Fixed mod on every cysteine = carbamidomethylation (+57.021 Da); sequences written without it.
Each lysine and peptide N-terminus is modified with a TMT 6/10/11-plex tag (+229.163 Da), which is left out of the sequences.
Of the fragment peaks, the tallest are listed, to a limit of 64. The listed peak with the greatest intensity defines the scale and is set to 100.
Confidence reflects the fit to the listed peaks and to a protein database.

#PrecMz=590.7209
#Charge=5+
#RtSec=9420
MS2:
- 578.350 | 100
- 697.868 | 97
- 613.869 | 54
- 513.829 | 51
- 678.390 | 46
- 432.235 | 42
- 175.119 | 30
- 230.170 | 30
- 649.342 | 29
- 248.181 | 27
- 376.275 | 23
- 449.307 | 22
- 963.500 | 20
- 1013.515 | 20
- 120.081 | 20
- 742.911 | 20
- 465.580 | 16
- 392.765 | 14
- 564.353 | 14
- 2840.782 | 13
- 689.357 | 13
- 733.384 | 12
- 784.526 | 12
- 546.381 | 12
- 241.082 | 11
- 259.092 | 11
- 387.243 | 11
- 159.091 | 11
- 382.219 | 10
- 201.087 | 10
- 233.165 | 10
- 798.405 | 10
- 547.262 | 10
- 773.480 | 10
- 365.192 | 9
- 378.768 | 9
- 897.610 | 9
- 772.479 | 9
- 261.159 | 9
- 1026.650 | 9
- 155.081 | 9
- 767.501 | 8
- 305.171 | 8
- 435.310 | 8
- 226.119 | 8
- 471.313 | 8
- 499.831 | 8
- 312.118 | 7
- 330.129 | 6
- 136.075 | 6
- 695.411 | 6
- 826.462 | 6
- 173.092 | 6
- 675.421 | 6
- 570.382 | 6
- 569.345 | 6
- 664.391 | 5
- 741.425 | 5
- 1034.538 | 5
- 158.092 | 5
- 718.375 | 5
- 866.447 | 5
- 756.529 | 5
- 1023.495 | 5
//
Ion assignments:
y1: 175.119
y3: 432.235
y4: 547.262
y8: 1013.515
y11^2: 649.342
y12^2: 697.868
y12^3: 465.580
y13^2: 733.384
b5: 784.526
b5^2: 392.765
b6: 897.610
b6^2: 449.307
b7: 1026.650
b7^2: 513.829
b8^2: 578.350
b9^2: 613.869
b10^2: 678.390
b11^2: 742.911
y1-NH3: 158.092
y12-NH3^2: 689.357
b5-NH3: 767.501
b8-H2O^2: 569.345
a5: 756.529
int(PG): 155.081
int(TA): 173.092
int(EA): 201.087
int(PQ): 226.119
int(EE-H2O): 241.082
int(EE): 259.092
int(EEA-H2O): 312.118
int(EEA): 330.129
int(RPQ): 382.219
immonium W: 159.091
tag ion: 230.170
Candidates, best first:
#1 RLTAIIEEAEEAPGARPQLQDAWR (prob. 0.99)
PTMs: only the fixed ones
Molecular formula: C126[13C]4H210N37[15N]O40
Precursor error: +0.3 ppm
Share of listed intensity explained: 72%
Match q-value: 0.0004
Protein's organism: Homo sapiens
Measured neutral mass: 2948.568 Da

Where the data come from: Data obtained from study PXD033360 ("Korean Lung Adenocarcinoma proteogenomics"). The biological material was derived from Homo sapiens. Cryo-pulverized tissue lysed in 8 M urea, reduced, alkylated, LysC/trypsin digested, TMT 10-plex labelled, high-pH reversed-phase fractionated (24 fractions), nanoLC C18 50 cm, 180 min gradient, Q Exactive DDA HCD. Conditions of this sample: material: lung tissue; clinical group: never-smoker lung adenocarcinoma without EGFR or ALK alteration; extract: tryptic peptides, high-pH reversed-phase fraction, global proteome; fraction: 14. Proteins were digested with trypsin. Acquired on Q Exactive with HCD.